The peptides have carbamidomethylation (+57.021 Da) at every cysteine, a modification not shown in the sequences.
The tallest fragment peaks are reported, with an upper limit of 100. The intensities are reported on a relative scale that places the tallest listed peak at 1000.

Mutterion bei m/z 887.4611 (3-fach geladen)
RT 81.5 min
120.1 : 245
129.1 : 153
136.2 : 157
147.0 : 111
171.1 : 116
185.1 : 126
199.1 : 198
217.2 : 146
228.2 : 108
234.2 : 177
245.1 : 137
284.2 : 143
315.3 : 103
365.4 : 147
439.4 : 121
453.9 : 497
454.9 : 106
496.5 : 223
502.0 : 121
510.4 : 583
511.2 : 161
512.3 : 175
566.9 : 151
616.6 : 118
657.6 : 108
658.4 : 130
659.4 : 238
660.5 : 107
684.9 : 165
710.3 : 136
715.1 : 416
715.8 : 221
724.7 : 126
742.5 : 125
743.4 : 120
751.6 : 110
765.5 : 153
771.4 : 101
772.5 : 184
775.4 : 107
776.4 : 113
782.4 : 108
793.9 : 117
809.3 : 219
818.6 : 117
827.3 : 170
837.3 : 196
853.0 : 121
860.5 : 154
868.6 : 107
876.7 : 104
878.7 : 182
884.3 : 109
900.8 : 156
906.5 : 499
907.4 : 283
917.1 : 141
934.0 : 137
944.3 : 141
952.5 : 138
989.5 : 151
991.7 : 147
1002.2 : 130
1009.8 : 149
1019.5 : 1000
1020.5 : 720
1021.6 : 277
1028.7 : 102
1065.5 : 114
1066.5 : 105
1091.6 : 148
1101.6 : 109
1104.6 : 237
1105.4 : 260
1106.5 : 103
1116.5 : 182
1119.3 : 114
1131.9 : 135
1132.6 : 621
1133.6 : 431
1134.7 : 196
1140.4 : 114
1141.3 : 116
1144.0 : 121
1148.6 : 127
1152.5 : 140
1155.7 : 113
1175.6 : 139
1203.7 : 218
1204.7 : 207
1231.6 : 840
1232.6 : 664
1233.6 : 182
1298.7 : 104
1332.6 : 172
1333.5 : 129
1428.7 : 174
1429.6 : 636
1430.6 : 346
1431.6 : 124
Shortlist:
1) FNRPFLMIIVPTDTQ[Deamidated]NIFFMSK | 0.65
2) FNRPFLMIIVPTDTQN[Deamidated]IFFMSK | 0.20
The doubt is over which residue is modified.
Protein: Alpha-1-antichymotrypsin (SERPINA3, P01011) | Protein positions: 395-416 | Observed mass: 2659.361 Da
Fragment annotation for the leading candidate: 120.1 [imm. F], 129.1 [y1-H2O], 147.0 [y1], 234.2 [y2 or a2], 245.1 [b2-NH3], 365.4 [y3], 453.9 [b7++], 510.4 [b8++], 512.3 [y4], 566.9 [b9++], 616.6 [b10++ or y10++], 659.4 [y5], 660.5 [y5 13C], 715.1 [y12++ or b12++], 772.5 [y6], 775.4 [b6], 906.5 [b7], 907.4 [b7 13C], 1019.5 [b8], 1020.5 [b8 13C], 1116.5 [y9], 1132.6 [b9], 1133.6 [b9 13C], 1148.6 [b19++], 1231.6 [y10 or b10], 1332.6 [y11], 1333.5 [y11 13C], 1429.6 [y12], 1430.6 [y12 13C]

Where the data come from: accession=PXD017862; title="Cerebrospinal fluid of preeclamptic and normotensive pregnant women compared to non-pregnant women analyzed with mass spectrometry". Origin (species): Homo sapiens. Recorded for this sample: material: cerebrospinal fluid; clinical group: non-pregnant. For digestion, trypsin was used. The spectra come from Orbitrap Fusion Lumos, and fragmentation was by HCD. Low-resolution MS/MS; allow 0.5 m/z on fragment masses.